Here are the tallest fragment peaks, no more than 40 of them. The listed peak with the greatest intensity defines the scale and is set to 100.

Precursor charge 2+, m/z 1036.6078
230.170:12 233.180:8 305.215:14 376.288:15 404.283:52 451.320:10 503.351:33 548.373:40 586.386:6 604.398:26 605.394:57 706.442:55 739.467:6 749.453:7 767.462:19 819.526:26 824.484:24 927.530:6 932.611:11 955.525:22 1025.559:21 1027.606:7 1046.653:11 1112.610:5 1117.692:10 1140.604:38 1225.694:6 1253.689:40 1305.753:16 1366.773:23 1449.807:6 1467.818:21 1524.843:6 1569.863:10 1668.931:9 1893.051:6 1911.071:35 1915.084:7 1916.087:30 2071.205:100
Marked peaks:
m/z 451.32: y1+
m/z 548.37: y2+
m/z 605.39: y3+
m/z 706.44: y4+
m/z 819.53: y5+
m/z 932.61: y6+
m/z 1046.65: y7+
m/z 1117.69: y8+
m/z 1305.75: y10+
m/z 1569.86: y12+
m/z 1668.93: y13+
m/z 404.28: b1+
m/z 503.35: b2+
m/z 604.40: b3+
m/z 767.46: b4+
m/z 824.48: b5+
m/z 955.53: b6+
m/z 1140.60: b8+
m/z 1253.69: b9+
m/z 1366.77: b10+
m/z 1467.82: b11+
m/z 1524.84: b12+
m/z 586.39: b3-H2O+
m/z 749.45: b4-H2O+
m/z 1449.81: b11-H2O+
m/z 376.29: a1+
m/z 739.47: a4+
m/z 927.53: a6+
m/z 1112.61: a8+
m/z 1225.69: a9+
m/z 1027.61: prec-H2O++
m/z 305.22: cleaved tag
Top candidate: [TMTpro]-VVTYGMANLLTGPK[TMTpro] (99%)
PTMs: a TMTpro tag on the N-terminus and a TMTpro tag on K14; Formula: C82[13C]14H160N18[15N]4O25S; Theoretical neutral mass: 2071.1997 Da; Matched intensity: 74%; Stretches of unproven order: none

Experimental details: organism=Rattus norvegicus. Conditions of this sample: material: hippocampus; time: young adult (8 weeks old at start); tmt mix: ethanol gavage and water gavage rats; fraction: 1. The protease here was trypsin. Run on Q Exactive HF.